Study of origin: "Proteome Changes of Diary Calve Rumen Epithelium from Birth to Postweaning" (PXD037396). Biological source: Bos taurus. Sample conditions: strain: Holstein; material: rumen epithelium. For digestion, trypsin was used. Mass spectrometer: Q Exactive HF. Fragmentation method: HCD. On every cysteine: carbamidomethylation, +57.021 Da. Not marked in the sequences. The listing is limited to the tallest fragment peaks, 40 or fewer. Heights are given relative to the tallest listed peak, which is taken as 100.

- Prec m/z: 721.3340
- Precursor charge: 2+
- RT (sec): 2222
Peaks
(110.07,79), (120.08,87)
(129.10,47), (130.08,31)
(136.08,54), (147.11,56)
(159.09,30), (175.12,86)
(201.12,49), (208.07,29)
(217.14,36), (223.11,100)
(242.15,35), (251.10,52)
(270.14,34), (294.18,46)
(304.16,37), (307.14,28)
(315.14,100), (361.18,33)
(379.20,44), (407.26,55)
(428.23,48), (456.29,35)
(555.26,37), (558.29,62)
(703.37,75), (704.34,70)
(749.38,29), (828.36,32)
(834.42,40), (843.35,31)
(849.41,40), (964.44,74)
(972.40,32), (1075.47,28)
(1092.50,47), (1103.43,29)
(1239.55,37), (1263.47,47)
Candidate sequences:
* TTFQDSDMLEVR, probability 90%
PTMs: none
Chemical formula: C60H96N16O23S
Mass error: -1.4 ppm
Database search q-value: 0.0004
Protein match: Dihydroorotate dehydrogenase (quinone), mitochondrial (DHODH, Q5E9W3)
Species: Bos taurus
Order not shown by the fragments: S6-V11
Peak annotations: Imm-F (120.08), y1 (175.12), y7 (849.41), y8 (964.44), y9-NH3 (1075.47), y9 (1092.50), y10 (1239.55)